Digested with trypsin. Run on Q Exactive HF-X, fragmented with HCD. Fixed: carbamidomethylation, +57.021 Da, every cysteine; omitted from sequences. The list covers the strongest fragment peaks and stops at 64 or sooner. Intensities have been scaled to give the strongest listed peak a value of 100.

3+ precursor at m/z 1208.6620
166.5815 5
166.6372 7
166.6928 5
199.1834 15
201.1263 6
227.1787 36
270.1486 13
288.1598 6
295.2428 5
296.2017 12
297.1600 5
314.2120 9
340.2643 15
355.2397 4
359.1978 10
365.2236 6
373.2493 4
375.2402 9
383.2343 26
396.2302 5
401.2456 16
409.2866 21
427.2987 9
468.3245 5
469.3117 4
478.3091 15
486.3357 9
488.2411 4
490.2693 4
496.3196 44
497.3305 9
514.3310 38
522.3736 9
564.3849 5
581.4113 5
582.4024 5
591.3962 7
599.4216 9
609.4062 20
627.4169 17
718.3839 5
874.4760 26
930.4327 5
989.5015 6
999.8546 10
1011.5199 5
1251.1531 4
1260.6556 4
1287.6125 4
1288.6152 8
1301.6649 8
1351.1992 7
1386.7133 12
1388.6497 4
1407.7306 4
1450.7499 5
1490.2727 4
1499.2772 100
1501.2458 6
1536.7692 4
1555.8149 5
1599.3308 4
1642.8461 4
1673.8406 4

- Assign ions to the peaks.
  [(375.2402, "y3 +VTR"), (490.2693, "y4 +D"), (718.3839, "y6 +VE"), (874.4760, "y8 +GV"), (989.5015, "y9 +D"), (1260.6556, "y12 +SAI"), (1407.7306, "y13 +F"), (1536.7692, "y14 +E"), (1673.8406, "y15 +H"), (1251.1531, "y23²⁺"), (1301.6649, "y24²⁺ +T"), (1351.1992, "y25²⁺ +V"), (1386.7133, "y26²⁺ +A"), (1450.7499, "y28²⁺ +GA"), (1499.2772, "y29²⁺ +P"), (1555.8149, "y30²⁺ +L"), (1599.3308, "y31²⁺ +S"), (1642.8461, "y32²⁺ +S"), (227.1787, "b2 +IL"), (340.2643, "b3 +L"), (427.2987, "b4 +S"), (514.3310, "b5 +S"), (627.4169, "b6 +L"), (1490.2727, "y29-H2O²⁺"), (409.2866, "b4-H2O"), (496.3196, "b5-H2O"), (609.4062, "b6-H2O"), (199.1834, "a2"), (486.3357, "a5"), (599.4216, "a6"), (201.1263, "internal-LS"), (270.1486, "internal-LSS-H2O"), (288.1598, "internal-LSS"), (296.2017, "internal-LLS-H2O"), (297.1600, "internal-PGAA"), (314.2120, "internal-LLS"), (359.1978, "internal-AVTS"), (396.2302, "internal-PGAAV"), (401.2456, "internal-LLSS")]

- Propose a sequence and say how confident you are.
  ILLSSLPGAAVTSIQADTVLHEFSAIDGVVEDVTR (confidence 99%)

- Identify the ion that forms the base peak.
  Ion y29²⁺ is the peak at m/z 1499.2772: the last 29 residues (PGAAVTSIQADTVLHEFSAIDGVVEDVTR), charge 2+.

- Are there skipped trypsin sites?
  None present.

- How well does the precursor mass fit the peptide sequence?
  By calculation the m/z is 1208.6437, which means an error of +15.1 ppm.